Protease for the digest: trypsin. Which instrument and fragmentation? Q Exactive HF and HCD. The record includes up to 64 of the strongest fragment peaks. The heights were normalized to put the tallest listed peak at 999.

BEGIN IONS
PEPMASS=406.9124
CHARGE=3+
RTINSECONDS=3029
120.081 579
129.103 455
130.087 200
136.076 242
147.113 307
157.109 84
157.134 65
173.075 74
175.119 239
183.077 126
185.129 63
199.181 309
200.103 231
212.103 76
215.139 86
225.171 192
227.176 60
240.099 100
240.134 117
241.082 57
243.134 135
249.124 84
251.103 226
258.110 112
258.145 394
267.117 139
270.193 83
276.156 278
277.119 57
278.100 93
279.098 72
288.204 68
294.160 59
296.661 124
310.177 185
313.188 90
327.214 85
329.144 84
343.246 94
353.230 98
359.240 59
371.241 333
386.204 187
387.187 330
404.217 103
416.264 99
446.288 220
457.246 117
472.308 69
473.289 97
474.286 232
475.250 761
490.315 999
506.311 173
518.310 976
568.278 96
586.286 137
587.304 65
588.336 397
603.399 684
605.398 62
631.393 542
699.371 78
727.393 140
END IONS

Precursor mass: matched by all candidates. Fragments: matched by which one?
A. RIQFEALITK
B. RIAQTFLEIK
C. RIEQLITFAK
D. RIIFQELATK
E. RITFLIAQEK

E - RITFLIAQEK. Matches (b and y ions) = 2 for A, 2 for B, 2 for C, 2 for D and 9 for E.

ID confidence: 0.99
Fragment ions:
imm F 120.081
y1-H2O 129.103
y1-NH3 130.087
y1 147.113
internal IA-CO 157.134
internal IA 185.129
internal LI-CO 199.181
internal AQ 200.103
internal IT 215.139
internal LI 227.176
internal QE-H2O 240.099
internal TF 249.124
internal QE 258.110
y2-H2O 258.145
b2 270.193
y2 276.156
internal IAQ 313.188
internal AQE 329.144
a3 343.246
b3-H2O 353.230
b3 371.241
y3-H2O 386.204
y3-NH3 387.187
y3 404.217
y4-H2O 457.246
y4 475.250
a4 490.315
b4 518.310
y5 588.336
a5 603.399
b5 631.393